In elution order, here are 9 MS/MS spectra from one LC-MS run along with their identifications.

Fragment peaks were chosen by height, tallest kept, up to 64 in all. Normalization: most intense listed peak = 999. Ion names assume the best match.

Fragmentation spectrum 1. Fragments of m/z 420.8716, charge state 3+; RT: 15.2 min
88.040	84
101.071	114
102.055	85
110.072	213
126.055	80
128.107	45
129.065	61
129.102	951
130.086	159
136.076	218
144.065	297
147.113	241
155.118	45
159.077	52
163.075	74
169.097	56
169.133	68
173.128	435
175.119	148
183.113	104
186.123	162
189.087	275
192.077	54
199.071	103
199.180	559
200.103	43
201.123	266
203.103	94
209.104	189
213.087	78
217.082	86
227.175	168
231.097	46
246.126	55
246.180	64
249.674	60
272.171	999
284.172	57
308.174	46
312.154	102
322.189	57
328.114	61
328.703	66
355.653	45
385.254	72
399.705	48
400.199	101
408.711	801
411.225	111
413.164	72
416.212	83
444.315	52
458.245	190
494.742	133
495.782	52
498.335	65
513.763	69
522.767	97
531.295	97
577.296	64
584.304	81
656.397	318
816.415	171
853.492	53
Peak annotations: 147.113 y1; 816.415 y7; 408.711 y7(2+); 458.245 y8(2+); 522.767 y9(2+); 217.082 b2; 129.102 y1-H2O; 130.086 y1-NH3; 201.123 y2-NH3; 400.199 y7-NH3(2+); 513.763 y9-H2O(2+); 199.071 b2-H2O; 328.114 b3-H2O; 88.040 a1; 189.087 a2; 101.071 imm Q; 102.055 imm E
Candidate sequences:
#1 DTEVPGRC(cam)QAK - good
Calculated mass: 1259.5928 Da | Precursor error: +0.1 ppm | Matched intensity: 39% | Bond coverage: 4 of 10 | Protein match: Rod outer segment membrane protein 1 (Rom1, P32958)

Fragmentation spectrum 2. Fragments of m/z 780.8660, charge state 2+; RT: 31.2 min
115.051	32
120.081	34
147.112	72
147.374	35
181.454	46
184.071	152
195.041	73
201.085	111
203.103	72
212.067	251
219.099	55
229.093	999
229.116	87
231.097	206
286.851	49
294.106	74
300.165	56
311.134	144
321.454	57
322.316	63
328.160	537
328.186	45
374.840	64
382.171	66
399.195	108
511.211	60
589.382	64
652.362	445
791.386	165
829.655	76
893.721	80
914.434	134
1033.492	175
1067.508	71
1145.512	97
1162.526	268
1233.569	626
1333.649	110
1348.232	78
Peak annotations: 219.099 y2; 791.386 y7; 1033.492 y9; 1162.526 y10; 1233.569 y11; 229.093 b2; 328.160 b3; 399.195 b4; 201.085 y2-H2O; 1145.512 y10-NH3; 212.067 b2-NH3; 311.134 b3-NH3; 382.171 b4-NH3; 511.211 b5-NH3; 300.165 a3; 203.103 int. ET-CO; 229.116 int. VE; 231.097 int. ET
Candidate sequences:
#1 NNVAENQSRVETEA - good
Calculated mass: 1559.7176 Da | Precursor error: -0.1 ppm | Matched intensity: 69% | Bond coverage: 6 of 13 | Protein match: Peptidyl-prolyl cis-trans isomerase FKBP4 (Fkbp4, P30416)

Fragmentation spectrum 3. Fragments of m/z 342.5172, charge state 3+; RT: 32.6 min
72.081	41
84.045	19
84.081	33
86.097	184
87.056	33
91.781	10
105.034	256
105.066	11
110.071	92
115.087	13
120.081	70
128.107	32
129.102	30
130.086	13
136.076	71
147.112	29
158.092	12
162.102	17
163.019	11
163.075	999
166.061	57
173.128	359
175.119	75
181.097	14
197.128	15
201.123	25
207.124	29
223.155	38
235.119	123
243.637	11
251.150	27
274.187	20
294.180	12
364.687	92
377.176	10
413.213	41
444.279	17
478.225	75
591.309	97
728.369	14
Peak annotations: 175.119 y1; 377.176 y3; 478.225 y4; 591.309 y5; 728.369 y6; 364.687 y6(2+); 413.213 y7(2+); 201.123 b2; 158.092 y1-NH3; 173.128 a2; 86.097 imm L/I; 110.071 imm H
Candidate sequences:
#1 SIPHITSDR - firm
Calculated mass: 1024.5302 Da | Precursor error: -0.4 ppm | Matched intensity: 34% | Bond coverage: 6 of 8 | Protein match: Dihydropyrimidinase-related protein 1 (Crmp1, P97427)

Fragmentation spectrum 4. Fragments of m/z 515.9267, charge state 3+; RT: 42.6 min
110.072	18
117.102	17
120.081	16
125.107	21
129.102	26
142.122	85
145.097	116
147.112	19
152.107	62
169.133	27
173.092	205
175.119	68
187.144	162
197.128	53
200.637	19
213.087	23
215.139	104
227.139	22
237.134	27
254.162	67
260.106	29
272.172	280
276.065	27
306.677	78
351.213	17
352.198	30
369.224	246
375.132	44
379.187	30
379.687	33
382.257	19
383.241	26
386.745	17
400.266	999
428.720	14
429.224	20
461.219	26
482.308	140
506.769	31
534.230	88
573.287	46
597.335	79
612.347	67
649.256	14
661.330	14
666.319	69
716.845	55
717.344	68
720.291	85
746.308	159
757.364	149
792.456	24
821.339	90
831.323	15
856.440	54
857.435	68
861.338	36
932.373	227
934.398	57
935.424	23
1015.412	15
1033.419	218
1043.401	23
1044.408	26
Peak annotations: 147.112 y1; 400.266 y3; 200.637 y3(2+); 612.347 y5; 306.677 y5(2+); 573.287 y9(2+); 666.319 y11(2+); 716.845 y12(2+); 215.139 b2; 129.102 y1-H2O; 382.257 y3-H2O; 383.241 y3-NH3; 197.128 b2-H2O; 187.144 a2; 534.230 int. DFRD; 120.081 imm F; 717.344 y12(2+) isotope
Candidate sequences:
#1 LTADFRDDPDPRK - firm
Calculated mass: 1544.7583 Da | Precursor error: -0.0 ppm | Matched intensity: 38% | Bond coverage: 6 of 12 | Protein match: Aspartate aminotransferase, cytoplasmic (Got1, P05201)

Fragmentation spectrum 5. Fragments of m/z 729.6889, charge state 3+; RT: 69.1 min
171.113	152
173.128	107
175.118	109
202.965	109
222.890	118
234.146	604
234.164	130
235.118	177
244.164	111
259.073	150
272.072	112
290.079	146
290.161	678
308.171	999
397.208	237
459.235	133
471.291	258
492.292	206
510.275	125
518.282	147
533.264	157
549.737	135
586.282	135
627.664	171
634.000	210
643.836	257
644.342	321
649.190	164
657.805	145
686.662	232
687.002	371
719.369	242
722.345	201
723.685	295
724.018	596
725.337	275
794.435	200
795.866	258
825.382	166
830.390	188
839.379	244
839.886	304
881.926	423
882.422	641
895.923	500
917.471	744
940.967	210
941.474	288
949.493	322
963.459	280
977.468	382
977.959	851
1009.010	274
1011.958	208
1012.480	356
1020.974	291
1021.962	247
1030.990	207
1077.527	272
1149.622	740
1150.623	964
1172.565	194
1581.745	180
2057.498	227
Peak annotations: 234.146 y2; 397.208 y3; 949.493 y16(2+); 290.079 b2; 657.805 b11(2+); 795.866 b13(2+); 839.379 b14(2+); 895.923 b15(2+); 977.468 b16(2+); 1020.974 b17(2+); 290.161 y5-H2O(2+); 940.967 y16-NH3(2+); 272.072 b2-H2O; 722.345 b12-H2O(2+); 830.390 b14-H2O(2+); 1011.958 b17-H2O(2+); 1012.480 b17-NH3(2+); 723.685 precursor-H2O(3+); 724.018 precursor-NH3(3+); 839.886 b14(2+) isotope; 941.474 y16-NH3(2+) isotope
Candidate sequences:
#1 EC(cam)PSGRITRQEFESIYSK - good
Calculated mass: 2186.0426 Da | Precursor error: +1.0 ppm | Matched intensity: 35% | Bond coverage: 7 of 17 | Protein match: Recoverin (Rcvrn, P34057)

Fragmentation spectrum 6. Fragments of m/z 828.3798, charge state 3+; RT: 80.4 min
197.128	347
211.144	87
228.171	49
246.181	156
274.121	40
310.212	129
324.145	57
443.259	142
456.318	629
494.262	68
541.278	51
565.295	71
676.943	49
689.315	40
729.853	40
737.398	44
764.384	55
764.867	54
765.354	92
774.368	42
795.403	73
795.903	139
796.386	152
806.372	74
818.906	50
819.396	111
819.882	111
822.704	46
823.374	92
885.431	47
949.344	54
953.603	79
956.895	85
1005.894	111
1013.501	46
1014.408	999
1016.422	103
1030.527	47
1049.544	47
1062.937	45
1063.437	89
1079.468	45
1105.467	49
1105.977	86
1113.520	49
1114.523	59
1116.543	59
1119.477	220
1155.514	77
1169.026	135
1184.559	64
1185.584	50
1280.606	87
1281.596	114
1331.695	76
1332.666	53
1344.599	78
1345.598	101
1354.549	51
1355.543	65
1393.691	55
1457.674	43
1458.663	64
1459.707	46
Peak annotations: 246.181 y2; 456.318 y4; 565.295 y10(2+); 949.344 b7; 1354.549 b10; 956.895 b15(2+); 1014.408 b16(2+); 1062.937 b17(2+); 1119.477 b18(2+); 1169.026 b19(2+); 228.171 y2-H2O; 1005.894 b16-NH3(2+); 822.704 precursor-NH3(3+); 310.212 int. PLV; 1063.437 b17(2+) isotope; 1355.543 b10 isotope
Candidate sequences:
#1 C(cam)C(cam)EEVRDYIEERSGEDPLVK - good
Calculated mass: 2482.1104 Da | Precursor error: +2.9 ppm | Matched intensity: 45% | Bond coverage: 7 of 19 | Protein match: Guanine nucleotide-binding protein G(T) subunit gamma-T1 (Gngt1, Q61012)

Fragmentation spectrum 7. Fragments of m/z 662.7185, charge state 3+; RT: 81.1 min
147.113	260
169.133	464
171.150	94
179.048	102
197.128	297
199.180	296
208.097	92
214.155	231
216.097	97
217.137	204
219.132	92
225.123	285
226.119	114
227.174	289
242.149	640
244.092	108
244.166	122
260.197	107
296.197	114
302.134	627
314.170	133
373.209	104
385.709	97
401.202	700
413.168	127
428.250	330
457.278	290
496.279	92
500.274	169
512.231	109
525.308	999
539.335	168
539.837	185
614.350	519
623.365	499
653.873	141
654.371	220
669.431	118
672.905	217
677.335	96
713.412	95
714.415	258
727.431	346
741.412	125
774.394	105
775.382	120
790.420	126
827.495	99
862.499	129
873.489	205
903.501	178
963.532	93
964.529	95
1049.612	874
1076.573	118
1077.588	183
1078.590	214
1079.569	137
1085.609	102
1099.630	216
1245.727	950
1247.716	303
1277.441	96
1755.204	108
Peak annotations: 147.113 y1; 260.197 y2; 1049.612 y9; 525.308 y9(2+); 1245.727 y11; 623.365 y11(2+); 672.905 y12(2+); 242.149 b2; 741.412 b7; 225.123 b2-NH3; 214.155 a2; 296.197 int. VVP; 302.134 int. SDV; 314.170 int. DVV; 401.202 int. SDVV; 677.335 int. PQSHQV
Candidate sequences:
#1 LQSDVVVPVPQSHQVLIK - good
Calculated mass: 1985.1310 Da | Precursor error: +1.4 ppm | Matched intensity: 45% | Bond coverage: 6 of 17 | Protein match: Quinone oxidoreductase (Cryz, P47199)

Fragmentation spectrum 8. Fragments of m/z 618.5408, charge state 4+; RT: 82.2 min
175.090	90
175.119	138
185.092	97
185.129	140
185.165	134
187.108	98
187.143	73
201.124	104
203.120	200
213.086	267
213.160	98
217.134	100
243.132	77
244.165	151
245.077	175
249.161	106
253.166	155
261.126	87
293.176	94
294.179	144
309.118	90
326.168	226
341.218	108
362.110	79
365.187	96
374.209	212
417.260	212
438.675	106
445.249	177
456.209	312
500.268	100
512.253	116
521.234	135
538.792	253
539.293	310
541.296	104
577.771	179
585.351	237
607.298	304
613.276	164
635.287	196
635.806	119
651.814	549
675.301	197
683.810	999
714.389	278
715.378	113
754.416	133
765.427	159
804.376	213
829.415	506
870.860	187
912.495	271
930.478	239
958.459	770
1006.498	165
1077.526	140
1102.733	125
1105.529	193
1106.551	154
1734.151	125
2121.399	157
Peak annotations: 365.187 y3; 521.234 y9(2+); 577.771 y10(2+); 635.287 y11(2+); 683.810 y12(2+); 456.209 y12(3+); 417.260 b3; 585.351 b5; 293.176 b5(2+); 714.389 b6; 829.415 b7; 958.459 b8; 1105.529 b9; 201.124 y2-NH3; 651.814 y12-CH4SO(2+); 675.301 y12-NH3(2+); 870.860 y15-NH3(2+); 253.166 b2-NH3; 185.092 int. PD-CO; 213.086 int. PD; 245.077 int. ED; 326.168 int. PDL
Candidate sequences:
#1 LRFPAEDEFPDLSSHNNHM(ox)AK - firm
Calculated mass: 2470.1336 Da | Precursor error: +0.2 ppm | Matched intensity: 51% | Bond coverage: 10 of 20 | Protein match: Creatine kinase B-type (Ckb, Q04447)

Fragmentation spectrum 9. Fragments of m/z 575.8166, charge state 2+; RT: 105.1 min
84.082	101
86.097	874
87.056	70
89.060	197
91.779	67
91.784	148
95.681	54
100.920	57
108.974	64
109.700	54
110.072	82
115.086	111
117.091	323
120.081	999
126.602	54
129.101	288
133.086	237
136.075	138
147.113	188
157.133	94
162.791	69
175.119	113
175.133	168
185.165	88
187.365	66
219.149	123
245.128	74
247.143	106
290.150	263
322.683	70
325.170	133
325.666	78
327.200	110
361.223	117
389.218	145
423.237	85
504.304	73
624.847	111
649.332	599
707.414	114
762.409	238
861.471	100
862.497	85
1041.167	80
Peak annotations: 175.119 y1; 423.237 y3; 649.332 y5; 325.170 y5(2+); 762.409 y6; 861.471 y7; 290.150 b3; 389.218 b4; 115.086 a2; 361.223 a4; 219.149 int. FV-CO; 247.143 int. FV; 86.097 imm L/I; 120.081 imm F
Candidate sequences:
#1 AAFVLPEFTR - firm
Calculated mass: 1149.6182 Da | Precursor error: +0.3 ppm | Matched intensity: 54% | Bond coverage: 5 of 9 | Protein match: Spermidine synthase (Srm, Q64674)

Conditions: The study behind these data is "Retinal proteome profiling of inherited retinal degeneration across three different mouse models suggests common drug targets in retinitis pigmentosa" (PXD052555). The analysed material came from Mus musculus. Retinal proteomes of inherited retinal degeneration mouse models were compared with age- and sex-matched wild-type mice to find shared disease pathways and possible drug targets in retinitis pigmentosa. This set holds the rd10 cohort reared in darkness to postnatal day 28, then moved to cyclic light and sampled at postnatal day 38, with 6 rd10 and 6 wild-type retinas analysed by data-dependent acquisition. The sample: material: retina; genotype: wild type; health: healthy; time: postnatal day 38; setting: dark rearing to postnatal day 28, then cyclic light rearing for 9 days; sex: female. Digestion: trypsin. Fragmentation by HCD; spectra measured on Q Exactive.